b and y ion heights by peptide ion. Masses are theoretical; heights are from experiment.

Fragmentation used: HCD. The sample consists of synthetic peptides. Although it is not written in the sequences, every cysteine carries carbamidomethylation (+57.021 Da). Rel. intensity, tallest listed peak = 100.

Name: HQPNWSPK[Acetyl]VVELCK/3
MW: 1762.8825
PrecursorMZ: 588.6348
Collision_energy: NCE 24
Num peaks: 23
147.113 2 y1
266.125 12 b2
307.143 3 y2
324.673 1 y5²⁺
332.154 4 b5²⁺
374.207 1 y6²⁺
375.670 6 b6²⁺
420.228 3 y3
477.220 11 b4
507.786 100 y8²⁺
509.249 5 b8²⁺
549.270 9 y4
551.302 11 y9²⁺
558.783 4 b9²⁺
648.339 18 y5
663.300 17 b5
747.407 18 y6
750.332 26 b6
809.396 5 b13²⁺
917.512 5 y7
1014.565 47 y8
1017.490 4 b8
1116.558 1 b9

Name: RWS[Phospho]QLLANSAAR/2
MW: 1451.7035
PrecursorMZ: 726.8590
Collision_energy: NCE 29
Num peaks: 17
175.119 50 y1
246.156 8 y2
317.193 8 y3
343.188 65 b2
404.225 13 y4
510.186 8 b3
518.268 13 y5
589.305 50 y6
702.389 53 y7
751.329 30 b5
815.473 42 y8
864.413 37 b6
935.450 18 b7
943.532 100 y9
1049.493 9 b8
1110.530 34 y10
1278.599 12 b11

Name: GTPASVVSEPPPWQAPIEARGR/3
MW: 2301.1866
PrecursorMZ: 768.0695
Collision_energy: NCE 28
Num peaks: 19
159.076 1 b2
175.119 3 y1
256.129 7 b3
327.166 3 b4
414.198 2 b5
459.279 2 y4
513.267 3 b6
612.335 1 b7
640.847 4 y11²⁺
689.373 7 y12²⁺
737.899 100 y13²⁺
802.421 11 y14²⁺
828.410 2 b9
845.937 53 y15²⁺
895.471 55 y16²⁺
945.005 14 y17²⁺
988.521 33 y18²⁺
1024.040 13 y19²⁺
1072.566 5 y20²⁺

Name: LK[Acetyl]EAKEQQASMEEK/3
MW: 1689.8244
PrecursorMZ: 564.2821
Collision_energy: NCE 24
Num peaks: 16
147.113 3 y1
276.155 13 y2
284.197 36 b2
413.239 6 b3
435.240 3 b7²⁺
484.277 2 b4
499.269 6 b8²⁺
534.788 5 b9²⁺
604.285 3 y10²⁺
623.271 12 y5
639.803 18 y11²⁺
694.308 12 y6
704.325 100 y12²⁺
708.345 6 b12²⁺
789.377 33 y13²⁺
822.366 3 y7

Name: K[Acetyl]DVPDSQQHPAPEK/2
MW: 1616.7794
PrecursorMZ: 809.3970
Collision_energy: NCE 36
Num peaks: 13
147.113 4 y1
276.155 4 y2
286.140 100 b2
373.208 52 y3
385.208 42 b3
444.245 14 y4
541.298 48 y5
617.297 13 y11²⁺
678.357 12 y6
806.416 3 y7
1021.506 15 y9
1136.533 4 y10
1233.586 56 y11

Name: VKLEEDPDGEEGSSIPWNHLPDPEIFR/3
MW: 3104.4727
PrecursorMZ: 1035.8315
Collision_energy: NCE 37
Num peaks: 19
175.119 6 y1
228.171 7 b2
322.187 3 y2
341.255 5 b3
435.271 7 y3
470.297 1 b4
599.340 1 b5
661.367 100 y5
714.367 5 b6
760.886 4 y12²⁺
873.446 25 y7
926.447 2 b8
986.531 6 y8
1112.511 2 b10
1123.589 5 y9
1237.632 3 y10
1423.712 1 y11
1503.709 2 y26²⁺
1520.765 11 y12

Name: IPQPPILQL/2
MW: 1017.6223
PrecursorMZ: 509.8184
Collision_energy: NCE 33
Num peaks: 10
132.102 24 y1
211.144 4 b2
260.160 10 y2
339.203 10 b3
436.255 12 b4
533.308 22 b5
646.392 100 b6
680.434 2 y6
759.476 32 b7
887.535 10 b8

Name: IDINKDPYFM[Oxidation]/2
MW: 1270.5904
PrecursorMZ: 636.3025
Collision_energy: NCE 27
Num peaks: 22
166.053 100 y1
229.118 52 b2
313.122 89 y2
342.202 9 b3
398.714 1 b7²⁺
456.245 7 b4
476.185 6 y3
480.245 1 b8²⁺
522.247 17 y8²⁺
553.779 3 b9²⁺
573.238 48 y4
579.760 3 y9²⁺
584.340 6 b5
688.265 22 y5
699.367 32 b6
796.420 4 b7
816.360 28 y6
930.403 75 y7
959.483 51 b8
1043.487 54 y8
1106.552 37 b9
1158.514 49 y9

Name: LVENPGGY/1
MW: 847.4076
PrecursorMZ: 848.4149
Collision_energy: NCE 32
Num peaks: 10
182.081 1 y1
213.160 12 b2
239.103 3 y2
296.124 6 y3
342.202 6 b3
393.177 100 y4
456.245 6 b4
507.220 9 y5
553.298 1 b5
667.341 2 b7

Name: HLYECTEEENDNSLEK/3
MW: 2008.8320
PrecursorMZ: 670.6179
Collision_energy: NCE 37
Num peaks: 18
147.113 26 y1
251.150 100 b2
272.132 5 b4²⁺
276.155 28 y2
389.239 19 y3
414.214 62 b3
476.271 28 y4
543.256 71 b4
590.314 30 y5
703.287 28 b5
705.341 28 y6
804.334 16 b6
819.384 39 y7
933.377 23 b7
948.427 26 y8
1062.420 13 b8
1077.469 24 y9
1206.512 4 y10

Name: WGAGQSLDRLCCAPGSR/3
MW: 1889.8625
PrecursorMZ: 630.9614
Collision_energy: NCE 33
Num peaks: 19
175.119 6 y1
208.616 2 y4²⁺
244.108 16 b2
315.145 5 b3
372.167 4 b4
416.225 15 y4
487.262 5 y5
538.758 22 y9²⁺
596.271 9 y10²⁺
647.293 6 y6
652.814 13 y11²⁺
696.330 42 y12²⁺
760.359 15 y13²⁺
788.870 52 y14²⁺
807.324 6 y7
824.388 46 y15²⁺
852.899 100 y16²⁺
920.408 4 y8
971.469 3 b9

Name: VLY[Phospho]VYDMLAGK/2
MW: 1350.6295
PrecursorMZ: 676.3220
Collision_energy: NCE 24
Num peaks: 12
147.113 8 y1
204.134 7 y2
213.160 38 b2
275.171 7 y3
456.189 37 b3
519.296 6 y5
626.788 53 y10²⁺
634.323 8 y6
797.386 34 y7
896.455 35 y8
964.389 6 b7
1139.484 100 y9

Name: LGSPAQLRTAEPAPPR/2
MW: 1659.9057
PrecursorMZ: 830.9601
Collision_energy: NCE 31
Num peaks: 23
171.113 3 b2
175.119 16 y1
258.145 5 b3
272.172 4 y2
369.224 27 y3
537.314 100 y5
554.293 5 b6
562.807 2 b11²⁺
618.346 3 y11²⁺
646.852 3 b13²⁺
666.357 4 y6
667.377 3 b7
702.391 14 y13²⁺
737.394 12 y7
745.907 3 y14²⁺
774.418 5 y15²⁺
823.478 6 b8
838.442 14 y8
995.563 4 b10
1124.606 68 b11
1221.659 3 b12
1292.696 47 b13
1486.801 4 b15